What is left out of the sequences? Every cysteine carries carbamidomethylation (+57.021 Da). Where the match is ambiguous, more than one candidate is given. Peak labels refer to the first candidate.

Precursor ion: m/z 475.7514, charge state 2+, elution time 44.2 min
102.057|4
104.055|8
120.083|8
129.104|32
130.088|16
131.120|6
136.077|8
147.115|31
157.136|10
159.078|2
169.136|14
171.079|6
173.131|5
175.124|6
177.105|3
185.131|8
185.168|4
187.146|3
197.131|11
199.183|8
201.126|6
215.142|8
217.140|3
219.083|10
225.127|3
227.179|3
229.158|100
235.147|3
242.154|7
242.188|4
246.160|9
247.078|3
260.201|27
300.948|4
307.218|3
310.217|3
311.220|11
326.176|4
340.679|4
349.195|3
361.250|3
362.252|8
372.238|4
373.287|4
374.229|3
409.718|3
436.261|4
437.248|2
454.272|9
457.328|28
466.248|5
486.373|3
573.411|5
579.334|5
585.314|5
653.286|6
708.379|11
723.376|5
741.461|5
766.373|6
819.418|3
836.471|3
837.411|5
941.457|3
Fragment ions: 147.115 y1 +K, 653.286 y5, 766.373 y6 +I, 837.411 y7 +A, 185.131 b2 +IA, 129.104 y1-H2O, 130.088 y1-NH3, 157.136 a2, 102.057 immonium E, 120.083 immonium F
Match: IAIFDEDK
Estimated confidence: near certain, 98%
Chemical formula: C43H67N9O15; Calculated monoisotopic mass: 949.4757 Da; Matched intensity: 23%; Bonds covered: 4 of 7; Source protein: Probable butyrate kinase (buk, A0A2X0QIZ3); Precursor neutral mass: 949.488 Da; Order not shown by the fragments: F4-D7

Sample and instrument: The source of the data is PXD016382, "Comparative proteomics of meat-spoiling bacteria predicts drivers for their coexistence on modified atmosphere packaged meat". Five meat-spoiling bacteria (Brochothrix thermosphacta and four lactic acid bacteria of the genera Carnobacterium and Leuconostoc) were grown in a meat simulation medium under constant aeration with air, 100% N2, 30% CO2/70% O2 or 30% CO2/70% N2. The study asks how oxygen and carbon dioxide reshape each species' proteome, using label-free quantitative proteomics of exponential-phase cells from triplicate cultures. Sample details: material: bacterial cells; medium: meat simulation medium; time: exponential growth phase. The protein sample was treated with trypsin for digestion. Spectra were recorded on Q Exactive HF-X using HCD fragmentation.